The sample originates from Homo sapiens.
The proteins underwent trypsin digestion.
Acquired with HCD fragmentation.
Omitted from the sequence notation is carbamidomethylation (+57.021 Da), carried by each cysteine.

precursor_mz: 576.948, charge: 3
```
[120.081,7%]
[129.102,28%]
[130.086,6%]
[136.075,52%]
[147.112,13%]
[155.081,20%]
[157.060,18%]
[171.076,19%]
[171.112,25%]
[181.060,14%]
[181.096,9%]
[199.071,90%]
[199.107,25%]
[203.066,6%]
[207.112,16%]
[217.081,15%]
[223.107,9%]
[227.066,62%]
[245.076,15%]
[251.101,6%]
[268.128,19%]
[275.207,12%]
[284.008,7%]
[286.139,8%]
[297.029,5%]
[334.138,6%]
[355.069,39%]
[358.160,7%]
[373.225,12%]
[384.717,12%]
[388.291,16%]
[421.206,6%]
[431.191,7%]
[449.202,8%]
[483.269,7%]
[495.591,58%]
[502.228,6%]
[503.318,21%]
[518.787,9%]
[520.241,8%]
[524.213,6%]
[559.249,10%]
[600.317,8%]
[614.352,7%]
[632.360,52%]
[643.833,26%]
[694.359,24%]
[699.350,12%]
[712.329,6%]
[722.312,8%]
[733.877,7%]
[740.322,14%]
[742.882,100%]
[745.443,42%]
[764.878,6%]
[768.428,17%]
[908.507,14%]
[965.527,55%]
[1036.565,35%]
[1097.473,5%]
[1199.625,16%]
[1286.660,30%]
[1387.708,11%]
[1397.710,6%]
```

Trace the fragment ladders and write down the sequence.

The precursor is at m/z 576.948, its charge is 3+, and its neutral mass is 1727.822 Da.

y ladder (C-terminus first), start = water + proton (19.018):
y1 147.112: +128.094 = K
y2 275.207: +128.095 = K
y3 388.291: +113.084 = L/I
y4 503.318: +115.027 = D
y5 632.360: +129.042 = E
y6 745.443: +113.083 = L/I
y7 908.507: +163.064 = Y
y8 965.527: +57.020 = G
y9 1036.565: +71.038 = A
y10 1199.625: +163.060 = Y
y11 1286.660: +87.035 = S
y12 1387.708: +101.048 = T
Last y -> MH+ (whole peptide): 341.12 = an unassigned stretch

b ions: N-terminus first, starting mass one proton (1.007):
b2 245.076: +244.069 = maybe D + E, or M(+15.99) + P; order not shown
b? 1097.473: +852.397 = an unassigned stretch

b 245.076 plus y 1387.708 differs from the neutral mass plus two protons by 97.05 = P

These steps get as far as [244.069]PTSYAGYLEDLKK, leaving the gaps open. L = Leu or Ile.

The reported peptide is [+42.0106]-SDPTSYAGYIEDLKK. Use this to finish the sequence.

244.069 = [+42.0106]-SD (calculated 244.070)
Total: 1727.825 Da calculated, 1727.822 Da from the precursor.

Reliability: secure, 99%
Annotated peaks: 129.10 (y1-18), 130.09 (y1-17), 136.08 (Y immonium), 147.11 (y1), 171.11 (internal PT-28), 181.10 (internal PT-18), 199.11 (internal PT), 217.08 (a2), 223.11 (internal SY-28), 227.07 (b2-18), 245.08 (b2), 251.10 (internal SY), 268.13 (internal PTS-18), 275.21 (y2), 286.14 (internal PTS), 358.16 (internal IED), 373.23 (y6^2), 388.29 (y3), 449.20 (internal PTSY), 483.27 (y8^2), 495.59 (y13^3), 503.32 (y4), 518.79 (y9^2), 520.24 (internal PTSYA), 600.32 (y10^2), 614.35 (y5-18), 632.36 (y5), 643.83 (y11^2), 694.36 (y12^2), 733.88 (y13-18^2), 742.88 (y13^2), 745.44 (y6), 908.51 (y7), 965.53 (y8), 1036.57 (y9), 1097.47 (b10), 1199.63 (y10), 1286.66 (y11), 1387.71 (y12)